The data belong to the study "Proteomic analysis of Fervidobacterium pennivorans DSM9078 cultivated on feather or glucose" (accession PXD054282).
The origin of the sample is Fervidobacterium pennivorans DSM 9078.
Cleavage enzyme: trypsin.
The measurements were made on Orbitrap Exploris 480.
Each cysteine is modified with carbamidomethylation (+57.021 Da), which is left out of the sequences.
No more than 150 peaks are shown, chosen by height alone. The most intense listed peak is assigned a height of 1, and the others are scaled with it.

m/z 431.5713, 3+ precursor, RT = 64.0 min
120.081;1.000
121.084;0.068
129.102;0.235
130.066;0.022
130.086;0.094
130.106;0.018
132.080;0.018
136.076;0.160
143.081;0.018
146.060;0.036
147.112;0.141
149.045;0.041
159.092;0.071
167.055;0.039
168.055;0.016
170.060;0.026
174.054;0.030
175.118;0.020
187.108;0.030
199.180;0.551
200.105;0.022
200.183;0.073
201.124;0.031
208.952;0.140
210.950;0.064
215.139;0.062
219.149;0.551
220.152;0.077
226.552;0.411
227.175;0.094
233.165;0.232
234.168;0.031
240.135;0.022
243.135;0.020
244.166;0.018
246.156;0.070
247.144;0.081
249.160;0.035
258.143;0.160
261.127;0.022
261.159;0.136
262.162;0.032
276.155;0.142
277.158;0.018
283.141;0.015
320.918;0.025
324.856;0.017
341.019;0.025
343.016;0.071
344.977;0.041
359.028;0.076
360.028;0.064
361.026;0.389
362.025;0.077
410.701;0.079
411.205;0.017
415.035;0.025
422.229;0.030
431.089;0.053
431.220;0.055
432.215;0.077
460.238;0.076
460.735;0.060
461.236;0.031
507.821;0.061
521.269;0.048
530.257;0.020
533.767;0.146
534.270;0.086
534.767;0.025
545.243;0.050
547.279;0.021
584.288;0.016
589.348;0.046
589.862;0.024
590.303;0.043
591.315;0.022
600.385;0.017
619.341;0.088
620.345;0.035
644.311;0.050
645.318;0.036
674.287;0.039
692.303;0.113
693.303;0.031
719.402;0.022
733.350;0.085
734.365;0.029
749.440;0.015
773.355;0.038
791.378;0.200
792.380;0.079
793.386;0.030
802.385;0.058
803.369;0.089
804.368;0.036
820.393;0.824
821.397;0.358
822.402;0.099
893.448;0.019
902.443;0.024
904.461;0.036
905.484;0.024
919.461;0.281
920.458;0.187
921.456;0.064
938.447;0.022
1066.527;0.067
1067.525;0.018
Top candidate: LLFVSWRDEK
Posterior probability: 0.99
Close rivals: none close
Modifications: none
Chemical formula: C61H93N15O16
Matched intensity: 66%
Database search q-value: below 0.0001
Species: Fervidobacterium pennivorans
Precursor neutral mass: 1291.692 Da
Explained peaks: F immonium at 120.081, F immonium 13C at 121.084, y1-H2O+ at 129.102, y2-NH3++ at 130.066, y1-NH3+ at 130.086, y1-H2O+ 13C at 130.106, y1+ at 147.112, W immonium at 159.092, internal VS at 187.108, a2+ at 199.180, a2+ 13C at 200.183, internal FV-CO at 219.149, internal FV-CO 13C at 220.152, b2+ at 227.175, internal LF-CO at 233.165, internal LF-CO 13C at 234.168, internal FV at 247.144, y2-H2O+ at 258.143, internal LF at 261.159, internal LF 13C at 262.162, y2+ at 276.155, y2+ 13C at 277.158, y6++ at 410.701, y6++ 13C at 411.205, y7++ at 460.238, y7++ 13C at 460.735, y7++ 13C2 at 461.236, y4-NH3+ at 530.257, y8++ at 533.767, y8++ 13C at 534.270, y8++ 13C2 at 534.767, internal SWRD at 545.243, y4+ at 547.279, y9++ at 590.303, y5+ at 733.350, y6-H2O+ at 802.385, y6-NH3+ at 803.369, y6-NH3+ 13C at 804.368, y6+ at 820.393, y6+ 13C at 821.397, y6+ 13C2 at 822.402, y7-NH3+ at 902.443, y7+ at 919.461, y7+ 13C at 920.458, y7+ 13C2 at 921.456, y8+ at 1066.527, y8+ 13C at 1067.525